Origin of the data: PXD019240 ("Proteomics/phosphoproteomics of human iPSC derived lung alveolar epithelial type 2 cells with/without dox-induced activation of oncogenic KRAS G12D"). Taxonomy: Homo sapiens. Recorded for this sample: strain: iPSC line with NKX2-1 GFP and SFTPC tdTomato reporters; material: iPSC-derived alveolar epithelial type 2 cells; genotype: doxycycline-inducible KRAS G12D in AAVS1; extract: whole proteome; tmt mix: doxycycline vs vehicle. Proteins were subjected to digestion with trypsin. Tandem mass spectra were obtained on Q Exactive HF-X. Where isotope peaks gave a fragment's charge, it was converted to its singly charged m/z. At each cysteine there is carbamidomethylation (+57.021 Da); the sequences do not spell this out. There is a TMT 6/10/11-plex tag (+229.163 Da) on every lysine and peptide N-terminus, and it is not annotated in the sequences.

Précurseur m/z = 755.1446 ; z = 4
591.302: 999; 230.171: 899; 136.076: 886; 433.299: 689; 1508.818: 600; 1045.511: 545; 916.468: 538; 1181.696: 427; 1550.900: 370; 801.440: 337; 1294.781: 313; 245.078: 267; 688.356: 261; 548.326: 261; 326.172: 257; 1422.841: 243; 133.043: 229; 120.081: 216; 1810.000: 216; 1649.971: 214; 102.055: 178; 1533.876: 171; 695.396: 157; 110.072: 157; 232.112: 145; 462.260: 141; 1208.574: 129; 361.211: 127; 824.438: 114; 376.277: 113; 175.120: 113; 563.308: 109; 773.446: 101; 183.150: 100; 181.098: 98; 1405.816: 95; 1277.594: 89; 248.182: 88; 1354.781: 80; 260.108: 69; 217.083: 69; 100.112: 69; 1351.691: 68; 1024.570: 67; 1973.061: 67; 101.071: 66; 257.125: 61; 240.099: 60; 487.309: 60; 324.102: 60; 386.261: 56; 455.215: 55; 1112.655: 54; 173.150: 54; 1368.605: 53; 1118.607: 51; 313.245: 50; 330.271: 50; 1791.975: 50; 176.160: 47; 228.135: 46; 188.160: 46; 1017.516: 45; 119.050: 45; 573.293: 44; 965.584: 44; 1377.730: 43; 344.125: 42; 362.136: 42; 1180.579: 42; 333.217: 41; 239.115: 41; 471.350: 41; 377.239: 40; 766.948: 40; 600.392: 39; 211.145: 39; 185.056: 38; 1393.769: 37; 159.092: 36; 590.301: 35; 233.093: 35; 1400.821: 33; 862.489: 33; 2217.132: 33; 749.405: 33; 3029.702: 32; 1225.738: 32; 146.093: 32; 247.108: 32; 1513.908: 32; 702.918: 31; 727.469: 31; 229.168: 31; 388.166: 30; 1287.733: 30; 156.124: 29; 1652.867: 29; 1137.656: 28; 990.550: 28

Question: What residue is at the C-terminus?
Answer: Residue: lysine (K).

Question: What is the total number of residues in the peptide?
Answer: The peptide is 19 residues long.

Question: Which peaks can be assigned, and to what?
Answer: 376.277 y1 | 433.299 y2 | 548.326 y3 | 695.396 y4 | 824.438 y5 | 1181.696 y6 | 1294.781 y7 | 1422.841 y8 | 1550.900 y9 | 1649.971 y10 | 1810.000 y11 | 1973.061 y12 | 2217.132 y14 | 361.211 b1 | 462.260 b2 | 591.302 b3 | 688.356 b4 | 801.440 b5 | 916.468 b6 | 1045.511 b7 | 1208.574 b8 | 1368.605 b9 | 1405.816 y8-17 | 702.918 y8-18^2 | 1533.876 y9-17 | 766.948 y9-18^2 | 1791.975 y11-18 | 573.293 b3-18 | 333.217 a1 | 563.308 a3 | 773.446 a5 | 1017.516 a7 | 1180.579 a8 | 183.150 int. PI-28 | 211.145 int. PI | 217.083 int. DE-28 | 228.135 int. VQ | 232.112 int. CV-28 | 245.078 int. DE | 257.125 int. QQ | 260.108 int. CV | 324.102 int. YC | 326.172 int. PID | 388.166 int. CVQ | 455.215 int. EPID | 471.350 int. LK | 487.309 int. KE | 600.392 int. LKE | 727.469 int. QQLK | 749.405 int. KEFD | 101.071 Imm-Q | 102.055 Imm-E | 120.081 Imm-F | 133.043 Imm-C(cam) | 136.076 Imm-Y | 230.171 intact tag

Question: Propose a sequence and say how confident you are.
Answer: {"MTEPIDEYCVQQLKEFDGK": 0.99}

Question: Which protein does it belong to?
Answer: Heat shock protein HSP 90-beta (HSP90AB1, P08238), residues 513 to 531 (shared; other genes: 1).

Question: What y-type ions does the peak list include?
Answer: y1, y2, y3, y4, y5, y6, y7, y8, y9, y10, y11, y12 and y14.

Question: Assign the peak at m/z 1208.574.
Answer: The identity of the m/z 1208.574 peak is b8: the first 8 residues (MTEPIDEY), charge 1+.

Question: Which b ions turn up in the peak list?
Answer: b1, b2, b3, b4, b5, b6, b7, b8 and b9.